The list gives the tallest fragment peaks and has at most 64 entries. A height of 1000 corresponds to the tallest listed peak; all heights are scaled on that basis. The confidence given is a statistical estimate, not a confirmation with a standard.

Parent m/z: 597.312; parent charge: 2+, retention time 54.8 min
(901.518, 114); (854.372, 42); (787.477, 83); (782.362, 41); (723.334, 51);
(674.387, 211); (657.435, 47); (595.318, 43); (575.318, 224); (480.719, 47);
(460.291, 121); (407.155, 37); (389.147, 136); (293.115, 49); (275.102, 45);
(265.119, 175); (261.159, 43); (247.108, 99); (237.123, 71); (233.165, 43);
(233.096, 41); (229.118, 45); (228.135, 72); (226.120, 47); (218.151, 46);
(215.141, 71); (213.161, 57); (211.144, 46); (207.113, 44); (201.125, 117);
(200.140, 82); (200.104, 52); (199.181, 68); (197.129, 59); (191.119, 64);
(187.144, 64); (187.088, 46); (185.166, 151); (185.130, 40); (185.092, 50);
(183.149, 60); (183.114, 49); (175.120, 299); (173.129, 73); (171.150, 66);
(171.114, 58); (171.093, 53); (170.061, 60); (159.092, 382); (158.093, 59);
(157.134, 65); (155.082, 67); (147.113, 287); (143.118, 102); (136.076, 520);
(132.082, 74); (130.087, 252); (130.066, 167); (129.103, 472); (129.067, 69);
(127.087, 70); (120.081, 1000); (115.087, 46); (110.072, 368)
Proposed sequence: EYNLVDALTR 99%
Modified residues: none | Calculated mass: 1192.6088 Da | Explained intensity: 27% | Cleavages seen: 6 of 9 | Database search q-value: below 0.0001 | Measured neutral mass: 1192.609 Da | Stretches of unproven order: E1-Y2, A7-T9
Peak annotations:
136.08	imm(Y)
158.09	y1-NH3+
175.12	y1+
265.12	a2+
275.10	b2-H2O+
293.12	b2+
389.15	b3-H2O+
407.16	b3+
460.29	y4+
575.32	y5+
674.39	y6+
787.48	y7+
901.52	y8+

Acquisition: Digestion protease: trypsin. Fragmentation: HCD.